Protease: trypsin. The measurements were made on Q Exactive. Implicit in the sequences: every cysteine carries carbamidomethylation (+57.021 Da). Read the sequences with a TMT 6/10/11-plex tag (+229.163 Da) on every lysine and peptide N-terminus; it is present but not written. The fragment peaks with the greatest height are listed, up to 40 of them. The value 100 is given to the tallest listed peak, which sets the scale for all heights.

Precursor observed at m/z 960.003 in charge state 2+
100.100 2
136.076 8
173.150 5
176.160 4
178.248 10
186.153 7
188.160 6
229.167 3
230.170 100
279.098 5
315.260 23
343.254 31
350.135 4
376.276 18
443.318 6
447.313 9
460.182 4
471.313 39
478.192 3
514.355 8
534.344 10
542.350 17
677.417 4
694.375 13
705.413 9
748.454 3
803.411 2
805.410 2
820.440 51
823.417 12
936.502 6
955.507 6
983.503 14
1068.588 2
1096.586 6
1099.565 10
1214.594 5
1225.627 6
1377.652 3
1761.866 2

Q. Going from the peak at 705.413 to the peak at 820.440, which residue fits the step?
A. Observed difference: 115.027. Matching residue: aspartate (D). Residue mass: 115.027.

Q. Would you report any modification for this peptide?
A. Negative.

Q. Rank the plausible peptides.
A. IQAYDYLECSAK
Confidence: secure
Runners-up: none

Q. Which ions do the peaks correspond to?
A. 376.276 [y1] | 447.313 [y2] | 534.344 [y3] | 694.375 [y4] | 823.417 [y5] | 936.502 [y6] | 1099.565 [y7] | 1214.594 [y8] | 1377.652 [y9] | 343.254 [b1] | 471.313 [b2] | 542.350 [b3] | 705.413 [b4] | 820.440 [b5] | 983.503 [b6] | 1096.586 [b7] | 1225.627 [b8] | 805.410 [y5-H2O] | 803.411 [b5-NH3] | 315.260 [a1] | 443.318 [a2] | 514.355 [a3] | 677.417 [a4] | 955.507 [a6] | 1068.588 [a7] | 279.098 [internal YD] | 350.135 [internal AYD] | 478.192 [internal QAYD] | 136.076 [immonium Y] | 230.170 [tag ion]

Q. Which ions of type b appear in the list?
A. b1, b2, b3, b4, b5, b6, b7 and b8.

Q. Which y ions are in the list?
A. y1, y2, y3, y4, y5, y6, y7, y8 and y9.